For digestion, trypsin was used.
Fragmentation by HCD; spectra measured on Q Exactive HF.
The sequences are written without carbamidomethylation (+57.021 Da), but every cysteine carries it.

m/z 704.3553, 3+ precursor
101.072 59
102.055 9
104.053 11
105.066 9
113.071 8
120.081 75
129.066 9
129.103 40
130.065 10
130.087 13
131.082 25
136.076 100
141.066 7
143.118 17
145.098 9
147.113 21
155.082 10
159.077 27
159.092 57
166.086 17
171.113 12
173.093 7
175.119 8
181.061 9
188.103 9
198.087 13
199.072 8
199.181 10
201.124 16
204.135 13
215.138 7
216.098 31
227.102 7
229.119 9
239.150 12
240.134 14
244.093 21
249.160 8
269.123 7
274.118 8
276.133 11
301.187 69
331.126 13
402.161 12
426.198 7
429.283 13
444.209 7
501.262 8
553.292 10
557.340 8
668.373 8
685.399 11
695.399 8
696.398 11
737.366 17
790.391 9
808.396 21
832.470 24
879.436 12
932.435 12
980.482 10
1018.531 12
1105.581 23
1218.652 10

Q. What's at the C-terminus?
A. Lysine, K.

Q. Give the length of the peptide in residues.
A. The peptide is 18 residues long.

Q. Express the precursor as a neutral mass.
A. 2110.044 Da, the result of (m/z minus 1.00728) times 3.

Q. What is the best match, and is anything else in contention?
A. ASQDINSYLTWFQQKPGK
How sure: 0.99
Next best: none found

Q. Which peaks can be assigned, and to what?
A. [(101.07, "imm Q"), (120.08, "imm F"), (129.10, "y1-18"), (130.09, "y1-17"), (131.08, "a2"), (136.08, "imm Y"), (141.07, "b2-18"), (147.11, "y1"), (155.08, "internal PG"), (159.08, "b2"), (159.09, "imm W"), (188.10, "internal SQ-28"), (198.09, "internal SQ-18"), (201.12, "internal DI-28"), (204.14, "y2"), (215.14, "internal LT"), (216.10, "internal SQ"), (229.12, "internal DI"), (244.09, "internal QD"), (269.12, "b3-18"), (276.13, "internal FQ"), (301.19, "y3"), (331.13, "internal SQD"), (402.16, "b4"), (429.28, "y4"), (444.21, "internal SQDI"), (501.26, "y8-17^2"), (557.34, "y5"), (668.37, "y6-17"), (685.40, "y6"), (790.39, "y13-17^2"), (832.47, "y7")]

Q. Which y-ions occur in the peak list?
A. y1, y2, y3, y4, y5, y6 and y7.

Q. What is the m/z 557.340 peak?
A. It is y5 at m/z 557.340: the last 5 residues (QKPGK), charge 1+.

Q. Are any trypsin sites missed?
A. No site was missed.